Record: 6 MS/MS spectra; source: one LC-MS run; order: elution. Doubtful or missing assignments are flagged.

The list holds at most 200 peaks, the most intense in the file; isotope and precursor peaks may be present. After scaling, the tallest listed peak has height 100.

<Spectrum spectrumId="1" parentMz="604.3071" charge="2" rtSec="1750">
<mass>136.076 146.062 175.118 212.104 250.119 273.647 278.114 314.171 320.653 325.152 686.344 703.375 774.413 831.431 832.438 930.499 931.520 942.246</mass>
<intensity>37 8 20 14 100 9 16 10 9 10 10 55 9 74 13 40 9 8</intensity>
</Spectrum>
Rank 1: NYVGAPGSTVSR
Confidence: fairly confident
Alternative assignments: none found
Fragment annotation: 136.076 (imm Y); 175.118 (y1); 250.119 (a2); 278.114 (b2); 686.344 (y7-NH3); 703.375 (y7); 774.413 (y8); 831.431 (y9); 832.438 (y9 M+1); 930.499 (y10)

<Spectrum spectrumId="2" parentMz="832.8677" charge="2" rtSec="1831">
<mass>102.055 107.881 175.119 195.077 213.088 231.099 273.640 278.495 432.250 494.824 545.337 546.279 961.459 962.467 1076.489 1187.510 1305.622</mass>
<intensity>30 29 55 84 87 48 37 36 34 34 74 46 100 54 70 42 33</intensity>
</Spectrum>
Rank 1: [+42.0106]-STETQDGEDDLKER
Confidence: fairly confident
Alternative assignments: none found
Fragment annotation: 102.055 (a1); 175.119 (y1); 213.088 (b2-H2O); 231.099 (b2); 432.250 (y3); 545.337 (y4); 961.459 (y8); 962.467 (y8 M+1); 1076.489 (y9); 1187.510 (y10-NH3)

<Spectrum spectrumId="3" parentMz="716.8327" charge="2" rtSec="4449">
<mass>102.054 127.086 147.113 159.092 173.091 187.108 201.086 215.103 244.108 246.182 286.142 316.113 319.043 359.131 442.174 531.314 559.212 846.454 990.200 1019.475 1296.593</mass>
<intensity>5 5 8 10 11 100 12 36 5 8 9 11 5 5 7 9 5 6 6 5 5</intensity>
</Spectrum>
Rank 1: DVAEDGWEADVVK
Confidence: fairly confident
Alternative assignments: none found
Fragment annotation: 102.054 (imm E); 147.113 (y1); 159.092 (imm W); 173.091 (AE-CO internal); 187.108 (a2); 201.086 (AE internal); 215.103 (b2); 244.108 (GW internal); 246.182 (y2); 286.142 (b3); 316.113 (AED internal); 531.314 (y5)

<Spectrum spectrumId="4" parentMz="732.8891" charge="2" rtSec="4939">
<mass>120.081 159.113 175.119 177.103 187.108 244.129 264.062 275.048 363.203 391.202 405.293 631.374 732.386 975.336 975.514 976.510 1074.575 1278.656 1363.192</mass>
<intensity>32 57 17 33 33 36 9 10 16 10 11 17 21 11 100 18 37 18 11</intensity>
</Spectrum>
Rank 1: SVGFVGGTETELIR
Confidence: fairly confident
Alternative assignments: none found
Fragment annotation: 120.081 (imm F); 159.113 (a2); 175.119 (y1); 187.108 (b2); 244.129 (b3); 363.203 (a4); 391.202 (b4); 631.374 (y5); 975.514 (y9); 976.510 (y9 M+1); 1074.575 (y10); 1278.656 (y12)

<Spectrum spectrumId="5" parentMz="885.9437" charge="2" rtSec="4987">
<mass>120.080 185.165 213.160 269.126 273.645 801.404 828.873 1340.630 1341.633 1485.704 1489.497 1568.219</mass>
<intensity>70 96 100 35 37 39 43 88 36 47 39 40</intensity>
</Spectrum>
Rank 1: IVFAPGNAAEAYYQTR
Confidence: tentative
Alternative assignments: none found
Fragment annotation: 120.080 (imm F); 185.165 (a2); 213.160 (b2); 269.126 (PGN internal); 801.404 (y6); 1340.630 (y12); 1341.633 (y12 M+1)

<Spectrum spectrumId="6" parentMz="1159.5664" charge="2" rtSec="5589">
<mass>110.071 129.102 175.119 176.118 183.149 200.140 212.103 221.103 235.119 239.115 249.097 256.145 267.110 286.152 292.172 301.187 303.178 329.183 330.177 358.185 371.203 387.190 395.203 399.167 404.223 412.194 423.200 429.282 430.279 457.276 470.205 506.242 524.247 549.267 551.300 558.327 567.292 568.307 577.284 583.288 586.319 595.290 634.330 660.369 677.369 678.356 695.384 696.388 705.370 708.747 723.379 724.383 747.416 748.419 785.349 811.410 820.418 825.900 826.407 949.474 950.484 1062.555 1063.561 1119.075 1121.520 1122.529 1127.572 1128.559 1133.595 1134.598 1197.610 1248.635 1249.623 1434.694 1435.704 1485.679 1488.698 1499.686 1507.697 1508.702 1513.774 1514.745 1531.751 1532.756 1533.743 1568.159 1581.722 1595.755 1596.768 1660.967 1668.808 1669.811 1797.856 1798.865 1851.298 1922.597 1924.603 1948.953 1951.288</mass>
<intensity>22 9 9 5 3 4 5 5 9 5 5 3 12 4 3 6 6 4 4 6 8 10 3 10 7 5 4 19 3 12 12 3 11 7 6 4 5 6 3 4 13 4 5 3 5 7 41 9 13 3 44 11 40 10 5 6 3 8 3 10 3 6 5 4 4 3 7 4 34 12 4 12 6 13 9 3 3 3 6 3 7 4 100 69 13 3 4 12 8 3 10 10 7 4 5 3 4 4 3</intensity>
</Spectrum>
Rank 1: KATGVEHPWDAISDLM[+15.9949]FTQR
Confidence: confident
Alternative assignments: none found
Fragment annotation: 110.071 (imm H); 175.119 (y1); 200.140 (b2); 286.152 (y2-NH3); 301.187 (b3); 303.178 (y2); 329.183 (ATGV internal); 387.190 (TGVE internal); 399.167 (PWD internal); 404.223 (y3); 423.200 (GVEH internal); 429.282 (a5); 457.276 (b5); 470.205 (PWDA internal); 551.300 (y4); 558.327 (a6); 568.307 (b6-H2O); 583.288 (PWDAI internal); 586.319 (b6); 634.330 (y5-CH4SO); 695.384 (a7); 696.388 (a7 M+1); 705.370 (b7-H2O); 723.379 (b7); 724.383 (b7 M+1); 747.416 (y6-CH4SO); 748.419 (y6-CH4SO M+1); 811.410 (y6); 949.474 (y8-CH4SO); 950.484 (y8-CH4SO M+1); 1062.555 (y9-CH4SO); 1063.561 (y9-CH4SO M+1); 1127.572 (precursor-CH4SO++); 1133.595 (y10-CH4SO); 1134.598 (y10-CH4SO M+1); 1197.610 (y10); 1434.694 (y12-CH4SO); 1435.704 (y12-CH4SO M+1); 1507.697 (b14); 1508.702 (b14 M+1); 1531.751 (y13-CH4SO); 1532.756 (y13-CH4SO M+1); 1595.755 (y13); 1596.768 (y13 M+1); 1668.808 (y14-CH4SO); 1669.811 (y14-CH4SO M+1); 1797.856 (y15-CH4SO); 1798.865 (y15-CH4SO M+1)

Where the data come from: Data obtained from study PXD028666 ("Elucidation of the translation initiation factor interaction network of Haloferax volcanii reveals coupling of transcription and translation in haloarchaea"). The sample derives from Haloferax volcanii. Experimental condition: material: cytoplasmic extract, nickel affinity eluate; extract: His6-tag co-affinity isolation, tryptic digest. Cleaved with trypsin. Note that the data were acquired on LTQ Orbitrap Velos with HCD fragmentation.